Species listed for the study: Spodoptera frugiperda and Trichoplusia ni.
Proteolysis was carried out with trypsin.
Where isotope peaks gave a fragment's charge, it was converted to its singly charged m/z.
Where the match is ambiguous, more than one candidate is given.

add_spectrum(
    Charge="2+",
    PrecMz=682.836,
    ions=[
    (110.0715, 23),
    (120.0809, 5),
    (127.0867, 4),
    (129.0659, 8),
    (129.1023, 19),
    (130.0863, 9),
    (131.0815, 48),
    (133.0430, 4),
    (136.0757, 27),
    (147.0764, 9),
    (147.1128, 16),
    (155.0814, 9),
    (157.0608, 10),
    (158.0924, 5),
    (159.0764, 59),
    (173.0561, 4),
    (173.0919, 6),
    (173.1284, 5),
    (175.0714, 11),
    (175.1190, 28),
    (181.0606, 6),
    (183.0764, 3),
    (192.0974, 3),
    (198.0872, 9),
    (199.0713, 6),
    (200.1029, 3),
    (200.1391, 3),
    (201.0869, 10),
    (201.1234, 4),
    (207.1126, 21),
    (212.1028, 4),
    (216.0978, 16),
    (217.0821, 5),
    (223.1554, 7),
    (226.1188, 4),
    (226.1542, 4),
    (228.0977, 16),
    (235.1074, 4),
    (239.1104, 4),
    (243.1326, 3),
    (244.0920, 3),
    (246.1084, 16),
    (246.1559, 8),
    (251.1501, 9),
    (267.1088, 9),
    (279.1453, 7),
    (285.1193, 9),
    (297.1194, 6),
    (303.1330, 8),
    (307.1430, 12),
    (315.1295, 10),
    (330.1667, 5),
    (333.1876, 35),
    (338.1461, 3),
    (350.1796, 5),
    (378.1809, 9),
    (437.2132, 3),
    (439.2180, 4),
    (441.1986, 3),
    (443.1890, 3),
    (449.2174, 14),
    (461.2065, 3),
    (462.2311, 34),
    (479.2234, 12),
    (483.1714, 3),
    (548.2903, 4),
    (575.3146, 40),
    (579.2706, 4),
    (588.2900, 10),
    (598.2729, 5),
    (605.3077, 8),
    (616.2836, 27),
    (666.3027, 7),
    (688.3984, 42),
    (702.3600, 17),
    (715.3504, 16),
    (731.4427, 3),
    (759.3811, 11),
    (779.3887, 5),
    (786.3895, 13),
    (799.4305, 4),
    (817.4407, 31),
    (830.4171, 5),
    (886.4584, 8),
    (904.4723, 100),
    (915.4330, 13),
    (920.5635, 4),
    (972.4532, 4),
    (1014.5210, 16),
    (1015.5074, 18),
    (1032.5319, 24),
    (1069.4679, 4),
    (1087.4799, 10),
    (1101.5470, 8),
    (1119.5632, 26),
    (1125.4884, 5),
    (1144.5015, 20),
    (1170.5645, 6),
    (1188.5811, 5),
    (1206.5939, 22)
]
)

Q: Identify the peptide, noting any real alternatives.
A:
  SASSQSELLESAR - 99%

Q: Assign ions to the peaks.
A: 904.4723 = y8, 159.0764 = b2, 131.0815 = a2, 688.3984 = y6, 575.3146 = y5, 333.1876 = y3, 462.2311 = y4, 817.4407 = y7, 175.1190 = y1, 1119.5632 = y10, 1032.5319 = y9, 1206.5939 = y11, 1015.5074 = y9-NH3, 1014.5210 = y9-H2O, 246.1084 = b3, 228.0977 = b3-H2O, 216.0978 = internal-SQ, 175.0714 = internal-SS, 315.1295 = b4-H2O, 157.0608 = internal-SS-H2O, 147.0764 = internal-SS-CO, 198.0872 = internal-SQ-H2O, 1101.5470 = y10-H2O, 886.4584 = y8-H2O, 246.1559 = y2, 199.0713 = internal-SE-H2O, 1188.5811 = y11-H2O, 330.1667 = internal-SEL, 217.0821 = internal-SE, 158.0924 = y1-NH3, 799.4305 = y7-H2O, 443.1890 = b5-H2O, 243.1326 = internal-EL

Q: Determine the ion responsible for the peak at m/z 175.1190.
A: m/z 175.1190 = y1; the last residue (R), charge 1+.

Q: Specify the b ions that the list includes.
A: b2 and b3.

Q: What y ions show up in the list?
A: y1, y2, y3, y4, y5, y6, y7, y8, y9, y10 and y11.

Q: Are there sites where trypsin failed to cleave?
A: None.